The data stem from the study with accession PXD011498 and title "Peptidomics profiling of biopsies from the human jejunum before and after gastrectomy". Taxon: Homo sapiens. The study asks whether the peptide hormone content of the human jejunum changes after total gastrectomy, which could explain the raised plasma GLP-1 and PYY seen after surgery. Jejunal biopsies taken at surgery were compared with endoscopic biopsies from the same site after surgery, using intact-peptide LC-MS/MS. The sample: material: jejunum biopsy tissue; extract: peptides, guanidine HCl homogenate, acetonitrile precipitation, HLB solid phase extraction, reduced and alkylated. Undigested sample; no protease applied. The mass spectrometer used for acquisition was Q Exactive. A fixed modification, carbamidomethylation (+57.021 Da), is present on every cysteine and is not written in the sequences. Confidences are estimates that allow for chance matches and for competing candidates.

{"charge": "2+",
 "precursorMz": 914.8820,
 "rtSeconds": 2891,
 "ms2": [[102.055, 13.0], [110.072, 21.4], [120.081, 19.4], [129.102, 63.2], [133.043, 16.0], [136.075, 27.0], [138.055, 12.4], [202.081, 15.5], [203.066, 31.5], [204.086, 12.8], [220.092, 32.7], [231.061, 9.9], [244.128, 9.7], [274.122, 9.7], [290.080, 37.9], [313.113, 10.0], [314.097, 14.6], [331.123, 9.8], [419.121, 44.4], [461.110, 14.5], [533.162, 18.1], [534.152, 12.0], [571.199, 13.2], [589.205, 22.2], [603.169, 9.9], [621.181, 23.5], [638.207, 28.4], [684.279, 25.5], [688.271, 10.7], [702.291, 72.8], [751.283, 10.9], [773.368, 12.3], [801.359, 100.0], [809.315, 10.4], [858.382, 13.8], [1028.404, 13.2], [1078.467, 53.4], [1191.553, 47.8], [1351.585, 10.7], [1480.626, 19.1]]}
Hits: {"DDDDKIVGGYICEENS": "99%"}
Modifications: only the fixed ones; Chemical formula: C74H113N19O33S; Calculated mass: 1827.7469 Da; Share of listed intensity explained: 79%; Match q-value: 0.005; Source protein: Trypsin-2 (PRSS2, P07478); Protein's organism: Homo sapiens; Measured neutral mass: 1827.749 Da; Order not shown by the fragments: G9-Y10, N15-S16
Labelled peaks: Imm-E at 102.055, Imm-C(cam) at 133.043, Imm-Y at 136.075, y2-H2O at 202.081, a2 at 203.066, y2 at 220.092, b2 at 231.061, internal DK at 244.128, internal IC at 274.122, internal CE at 290.080, y3-H2O at 331.123, internal CEE at 419.121, b4 at 461.110, internal CEEN at 533.162, b5-H2O at 571.199, b5 at 589.205, y5-NH3 at 621.181, y5 at 638.207, b6-H2O at 684.279, b6 at 702.291, y6 at 751.283, a7 at 773.368, b7 at 801.359, b8 at 858.382, y9 at 1028.404, b10 at 1078.467, b11 at 1191.553, b12 at 1351.585, b13 at 1480.626